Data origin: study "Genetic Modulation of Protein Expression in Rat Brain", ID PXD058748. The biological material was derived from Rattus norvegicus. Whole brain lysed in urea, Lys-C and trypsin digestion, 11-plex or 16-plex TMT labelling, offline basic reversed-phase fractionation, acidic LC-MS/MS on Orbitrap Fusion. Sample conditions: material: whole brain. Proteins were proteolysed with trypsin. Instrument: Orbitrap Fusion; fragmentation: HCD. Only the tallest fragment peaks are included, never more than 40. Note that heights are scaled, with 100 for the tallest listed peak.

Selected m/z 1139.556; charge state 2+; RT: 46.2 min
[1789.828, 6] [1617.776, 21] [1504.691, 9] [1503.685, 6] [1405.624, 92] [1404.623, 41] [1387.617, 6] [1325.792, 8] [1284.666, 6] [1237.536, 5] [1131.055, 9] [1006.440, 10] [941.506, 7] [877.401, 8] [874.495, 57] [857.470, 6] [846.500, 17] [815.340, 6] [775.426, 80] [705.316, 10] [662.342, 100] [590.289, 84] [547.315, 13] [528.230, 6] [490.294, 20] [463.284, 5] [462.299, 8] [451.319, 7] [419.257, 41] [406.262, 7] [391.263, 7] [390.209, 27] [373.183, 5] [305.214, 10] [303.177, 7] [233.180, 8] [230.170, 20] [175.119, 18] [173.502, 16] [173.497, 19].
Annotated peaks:
175.119: y1 +R
303.177: y3 +GA
390.209: y4 +S
590.289: y6 +AE
705.316: y7 +D
877.401: y9 +TA
1006.440: y10 +E
1404.623: y14
1503.685: y15 +V
419.257: b1 +(tmtpro)-N
490.294: b2 +A
547.315: b3 +G
662.342: b4 +D
775.426: b5 +L
874.495: b6 +V
373.183: y4-NH3
857.470: b6-NH3
391.263: a1
462.299: a2
846.500: a6
1131.055: precursor-NH3^2+
528.230: internal PATEE
305.214: cleaved tag
1504.691: y15 isotope
Rank 1: (tmtpro)-NAGDLVPATEETADAESGAR, probability 0.99
Formula: C87[13C]7H153N25[15N]2O38
Share of listed intensity explained: 71%
Observed mass: 2277.097 Da